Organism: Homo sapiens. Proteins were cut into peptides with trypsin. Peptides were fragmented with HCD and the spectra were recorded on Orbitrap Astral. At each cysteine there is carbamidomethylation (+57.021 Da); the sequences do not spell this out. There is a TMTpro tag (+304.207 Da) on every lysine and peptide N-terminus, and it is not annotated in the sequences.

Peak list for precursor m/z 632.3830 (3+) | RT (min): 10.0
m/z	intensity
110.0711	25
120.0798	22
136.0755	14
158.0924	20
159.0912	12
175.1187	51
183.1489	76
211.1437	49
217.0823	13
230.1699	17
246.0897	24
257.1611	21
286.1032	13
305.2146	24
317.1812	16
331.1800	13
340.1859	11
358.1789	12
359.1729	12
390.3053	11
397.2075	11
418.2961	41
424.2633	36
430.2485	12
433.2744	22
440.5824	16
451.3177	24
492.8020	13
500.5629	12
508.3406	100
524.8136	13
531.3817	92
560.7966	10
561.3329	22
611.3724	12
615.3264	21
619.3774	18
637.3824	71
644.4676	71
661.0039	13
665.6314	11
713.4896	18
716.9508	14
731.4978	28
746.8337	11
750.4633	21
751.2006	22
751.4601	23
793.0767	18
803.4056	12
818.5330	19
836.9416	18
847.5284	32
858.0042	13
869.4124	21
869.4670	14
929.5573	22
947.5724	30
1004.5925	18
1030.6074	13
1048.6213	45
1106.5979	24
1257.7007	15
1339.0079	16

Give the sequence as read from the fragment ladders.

The 3+ precursor at m/z 632.3830 corresponds to a neutral mass of 1894.127 Da.

y series (read from the C-terminus; start 19.018, water plus a proton):
y1 451.3177: +432.2999 = K(+304.21)
y2 508.3406: +57.0229 = G
y3 637.3824: +129.0418 = E
y4 750.4633: +113.0809 = L/I
y5 847.5284: +97.0651 = P
Subtracting the last y ion from MH+: 1047.61 = a gap of unknown composition

b series, read from the N-terminus, starting from a proton (1.007):
b1 418.2961: +417.2888 = L/I with the terminal +304.21
b2 531.3817: +113.0856 = L/I
b3 644.4676: +113.0859 = L/I
b4 731.4978: +87.0302 = S
b5 818.5330: +87.0352 = S
b6 947.5724: +129.0394 = E
b7 1048.6213: +101.0489 = T

The spectrum matches LLLSSETPIEGK, whose calculated mass is 1894.127 Da. The mass differences alone cannot distinguish L from I.

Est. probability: 0.99
Annotation:
183.1489 → int(PI-28)
211.1437 → int(PI)
217.0823 → int(SE)
305.2146 → tag ion
340.1859 → int(PIE)
390.3053 → a1
397.2075 → int(PIEG)
418.2961 → b1
424.2633 → y5^2
451.3177 → y1
508.3406 → y2
531.3817 → b2
619.3774 → y3-18
637.3824 → y3
644.4676 → b3
713.4896 → b4-18
731.4978 → b4
750.4633 → y4
818.5330 → b5
847.5284 → y5
929.5573 → b6-18
947.5724 → b6
1030.6074 → b7-18
1048.6213 → b7